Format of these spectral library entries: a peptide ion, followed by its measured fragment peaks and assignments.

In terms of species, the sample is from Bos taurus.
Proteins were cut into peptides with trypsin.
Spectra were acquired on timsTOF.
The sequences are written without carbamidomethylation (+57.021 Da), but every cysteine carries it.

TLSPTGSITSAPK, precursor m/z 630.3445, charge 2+
1048.550,9
1045.548,100 <y11>
1002.566,5
980.571,6
958.693,5
958.517,75 <y10>
958.510,57
958.474,5
872.473,9
871.452,57
865.569,4
861.457,64 <y9>
843.450,24 <y9-H2O>
802.451,4
784.377,21
760.413,82 <y8>
742.398,9 <y8-H2O>
732.359,6
731.408,7
730.418,4
714.354,7
704.337,5
703.387,15 <y7>
697.342,15
687.366,5
687.345,7
681.327,7
666.325,7
652.321,6
644.316,4 <b7>
622.320,7
621.341,7 <precursor-H2O(2+)>
619.315,4
616.372,9 <y6>
616.348,5
616.321,7
614.284,6
612.841,8
612.320,9
599.821,7
597.297,7
584.258,7
581.281,11
578.355,4
573.825,7
569.289,8
566.258,6
554.696,8
553.776,4
543.775,20
542.808,27
542.437,3
539.274,7 <b6-H2O>
535.249,6
531.249,5
529.802,3
525.808,3
525.264,8
523.279,44 <y11(2+)>
514.763,20 <y11-NH3(2+)>
514.273,19 <y11-H2O(2+)>
512.640,5
511.705,6
509.772,15
505.105,12
504.498,5
503.271,34 <y5>
499.776,6
496.803,9
492.221,6
484.721,8
483.242,9
482.180,4
478.772,5
454.793,7
442.229,9
437.798,9
436.216,9
431.737,11
427.230,10
424.213,7
422.229,8 <y9-H2O(2+)>
422.165,7
417.775,7
413.185,7
402.230,7 <y4>
402.205,10
393.793,7
384.869,8
380.832,8
355.201,7
349.145,8
348.236,5
343.162,6 <SPTG internal>
325.153,7
302.170,7 <b3>
297.119,8
295.176,10
284.162,5 <b3-H2O>
243.116,8
Reliability: 0.99